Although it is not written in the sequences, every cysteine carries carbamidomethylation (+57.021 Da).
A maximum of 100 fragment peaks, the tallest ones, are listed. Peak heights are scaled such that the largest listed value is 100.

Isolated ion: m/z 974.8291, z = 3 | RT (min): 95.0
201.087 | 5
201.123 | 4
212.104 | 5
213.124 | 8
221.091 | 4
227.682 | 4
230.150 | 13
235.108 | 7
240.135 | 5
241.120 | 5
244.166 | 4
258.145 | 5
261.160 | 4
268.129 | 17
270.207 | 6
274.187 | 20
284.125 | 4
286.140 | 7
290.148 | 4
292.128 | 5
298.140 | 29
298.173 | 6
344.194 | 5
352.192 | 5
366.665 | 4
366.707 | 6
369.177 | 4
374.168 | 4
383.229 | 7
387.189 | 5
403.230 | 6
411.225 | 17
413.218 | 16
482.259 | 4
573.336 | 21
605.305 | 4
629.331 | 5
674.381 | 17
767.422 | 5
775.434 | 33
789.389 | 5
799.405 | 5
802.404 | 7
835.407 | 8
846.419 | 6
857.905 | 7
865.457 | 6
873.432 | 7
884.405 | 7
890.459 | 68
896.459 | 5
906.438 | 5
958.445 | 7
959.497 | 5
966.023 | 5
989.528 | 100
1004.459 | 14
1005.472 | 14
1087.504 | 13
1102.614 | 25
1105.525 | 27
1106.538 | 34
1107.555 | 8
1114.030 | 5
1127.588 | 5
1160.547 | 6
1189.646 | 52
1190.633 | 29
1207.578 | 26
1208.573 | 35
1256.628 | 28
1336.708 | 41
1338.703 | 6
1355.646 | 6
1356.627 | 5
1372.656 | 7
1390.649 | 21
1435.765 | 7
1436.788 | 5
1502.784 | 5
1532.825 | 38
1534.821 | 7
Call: TKN(deam)VGDSVAMTPSTPVFSIVDTTGLEVR
Confidence: 50%
Lower-ranked matches: none found
Annotated peaks:
y2+: 274.187
y3+: 403.230
y5+: 573.336
y6+: 674.381
y7+: 775.434
y8+: 890.459
y9+: 989.528
y10+: 1102.614
y11+: 1189.646
y12+: 1336.708
y13+: 1435.765
y14+: 1532.825
b2+: 230.150
b8+: 802.404
b9+: 873.432
b10+: 1004.459
b11+: 1105.525
b14+: 1390.649
b2-NH3+: 213.124
b11-H2O+: 1087.504
b14-H2O+: 1372.656
internal SI: 201.123
internal FS: 235.108
internal SVA-H2O: 240.135
internal SVA: 258.145
internal TPS-H2O: 268.129
internal TPS: 286.140
internal TPV: 298.173
internal PVF: 344.194
internal TPST: 387.189
internal PSTPV: 482.259
internal PSTPVF: 629.331

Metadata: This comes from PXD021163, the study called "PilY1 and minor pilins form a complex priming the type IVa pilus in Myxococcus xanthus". Biological source: Myxococcus xanthus DK 1622. Conditions of this sample: strain: DK1622 derivative. Digest: trypsin. Instrument for these spectra: Q Exactive.